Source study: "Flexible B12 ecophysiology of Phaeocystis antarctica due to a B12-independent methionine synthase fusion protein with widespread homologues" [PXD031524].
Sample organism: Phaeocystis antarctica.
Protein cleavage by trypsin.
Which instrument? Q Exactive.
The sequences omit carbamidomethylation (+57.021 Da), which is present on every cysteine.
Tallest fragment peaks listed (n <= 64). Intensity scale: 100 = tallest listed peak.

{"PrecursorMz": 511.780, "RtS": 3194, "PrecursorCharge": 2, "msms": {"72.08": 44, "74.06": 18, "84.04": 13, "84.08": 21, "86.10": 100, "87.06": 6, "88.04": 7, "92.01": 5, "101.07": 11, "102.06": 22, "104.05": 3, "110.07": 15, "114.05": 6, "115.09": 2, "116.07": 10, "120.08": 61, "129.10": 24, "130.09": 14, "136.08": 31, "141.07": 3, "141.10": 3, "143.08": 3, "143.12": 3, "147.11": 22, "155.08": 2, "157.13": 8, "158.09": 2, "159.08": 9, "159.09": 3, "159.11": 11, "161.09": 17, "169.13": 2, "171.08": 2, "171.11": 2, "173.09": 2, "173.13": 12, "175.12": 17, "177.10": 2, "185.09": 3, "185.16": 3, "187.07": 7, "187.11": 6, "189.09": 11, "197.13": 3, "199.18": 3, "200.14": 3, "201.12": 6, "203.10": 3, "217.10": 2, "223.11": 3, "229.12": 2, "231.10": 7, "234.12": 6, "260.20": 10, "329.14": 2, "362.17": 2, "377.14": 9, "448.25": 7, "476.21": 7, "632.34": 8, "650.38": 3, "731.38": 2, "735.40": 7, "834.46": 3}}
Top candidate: TSVNDFVIK [very likely, 95%]
Mods: none | Formula: C46H75N11O15 | Theoretical neutral mass: 1021.5444 Da | Share of listed intensity explained: 60% | Backbone bonds with an ion: 4 of 8 | Protein match: Acetyltransferase component of pyruvate dehydrogenase complex (PANT1444_LOCUS9103, A0A7S0EIA6) | Location: 257-265 | Measured neutral mass: 1021.545 Da | Residues the ladder does not order: T1-S2, N4-V7
Fragment assignments: imm V at 72.08 | a1 at 74.06 | imm K-NH3 at 84.08 | imm L/I at 86.10 | imm N at 87.06 | imm D at 88.04 | imm F at 120.08 | y1-H2O at 129.10 | y1-NH3 at 130.09 | y1 at 147.11 | int SV-CO at 159.11 | a2 at 161.09 | b2-H2O at 171.08 | int SV at 187.11 | b2 at 189.09 | y2 at 260.20 | int VND at 329.14 | int DFV at 362.17 | int NDF at 377.14 | int VNDF at 476.21 | y6 at 735.40 | y7 at 834.46